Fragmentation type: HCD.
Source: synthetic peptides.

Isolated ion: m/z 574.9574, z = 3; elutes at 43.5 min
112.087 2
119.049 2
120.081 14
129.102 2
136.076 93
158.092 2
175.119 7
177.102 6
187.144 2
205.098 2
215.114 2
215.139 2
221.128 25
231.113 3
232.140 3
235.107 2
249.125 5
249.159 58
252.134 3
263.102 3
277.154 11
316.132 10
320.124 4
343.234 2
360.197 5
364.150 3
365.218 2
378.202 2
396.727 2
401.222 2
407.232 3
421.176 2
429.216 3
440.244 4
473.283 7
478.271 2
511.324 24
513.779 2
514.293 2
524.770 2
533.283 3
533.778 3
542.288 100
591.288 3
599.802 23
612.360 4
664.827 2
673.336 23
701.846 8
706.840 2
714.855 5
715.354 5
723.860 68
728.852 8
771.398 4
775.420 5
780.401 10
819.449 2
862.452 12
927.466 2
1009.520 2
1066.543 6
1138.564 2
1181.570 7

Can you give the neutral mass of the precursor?
Using (m/z − 1.00728) × 3, the mass is 1721.850 Da.

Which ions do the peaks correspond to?
ion	m/z
y_1	175.119
y_2	232.140
y_3	360.197
y_4	473.283
y_6++	396.727
y_7++	440.244
y_8++	513.779
y_9++	542.288
y_10++	599.802
y_11++	673.336
y_12++	723.860
y_13++	780.401
b_2	277.154
b_3	378.202
y_1-NH3	158.092
y_2-NH3	215.114
y_5-NH3	612.360
y_6-NH3	775.420
y_7-NH3	862.452
y_8-NH3	1009.520
y_9-NH3	1066.543
y_9-H2O++	533.283
y_9-NH3++	533.778
y_10-NH3	1181.570
y_10-NH3++	591.288
y_11-NH3++	664.827
y_12-H2O++	714.855
y_13-H2O++	771.398
a_2	249.159
GF-CO internal	177.102
LT-CO internal	187.144
GF internal	205.098
LT internal	215.139
TF-CO internal	221.128
TF-H2O internal	231.113
FS internal	235.107
TF internal	249.125
FD internal	263.102
FDG internal	320.124
TFD internal	364.150
immonium R-NH3	112.087
immonium F	120.081
immonium Y	136.076
y_12-H2O++ isotope	715.354

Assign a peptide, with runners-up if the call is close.
- YLTFDGFSYRLQGR | confident, 99%

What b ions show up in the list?
b2 and b3.

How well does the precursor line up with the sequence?
Compared with the calculated m/z (574.9581), the error amounts to -1.3 ppm.